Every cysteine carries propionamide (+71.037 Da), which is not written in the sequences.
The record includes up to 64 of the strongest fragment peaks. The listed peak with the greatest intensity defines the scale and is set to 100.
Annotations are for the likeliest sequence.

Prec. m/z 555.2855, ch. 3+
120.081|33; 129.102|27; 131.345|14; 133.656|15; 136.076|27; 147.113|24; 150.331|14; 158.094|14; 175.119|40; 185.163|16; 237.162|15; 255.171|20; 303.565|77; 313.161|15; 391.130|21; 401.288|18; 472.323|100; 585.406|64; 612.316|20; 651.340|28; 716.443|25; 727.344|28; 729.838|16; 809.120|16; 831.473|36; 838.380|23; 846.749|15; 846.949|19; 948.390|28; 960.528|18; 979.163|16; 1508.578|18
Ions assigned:
158.094  y1-NH3
175.119  y1
391.130  b3
401.288  y3
472.323  y4
585.406  y5
716.443  y6
831.473  y7
948.390  b8
960.528  y8
Call: M[Oxidation]DQLSLEDMLAILR
How sure: very strong
Competing matches: none in contention
Molecular formula: C70H122N18O24S2
Theoretical neutral mass: 1662.8321 Da
Matched intensity: 42%
Bonds covered: 8 of 13
From protein: Carboxylic ester hydrolase (CES3, F1MI11)
Residues: 364-377
Organism: Bos taurus
Precursor neutral mass: 1662.835 Da

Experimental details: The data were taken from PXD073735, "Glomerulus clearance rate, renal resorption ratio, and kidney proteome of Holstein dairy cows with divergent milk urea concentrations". The sample comes from Bos taurus. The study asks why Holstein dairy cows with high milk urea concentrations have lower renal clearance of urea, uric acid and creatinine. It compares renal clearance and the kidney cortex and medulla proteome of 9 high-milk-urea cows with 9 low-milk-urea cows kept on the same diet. The sample: strain: German Holstein; material: kidney cortex and medulla; medium: total mixed ration, 15% crude protein. Protease used: trypsin. For these measurements the instrument was Q Exactive HF.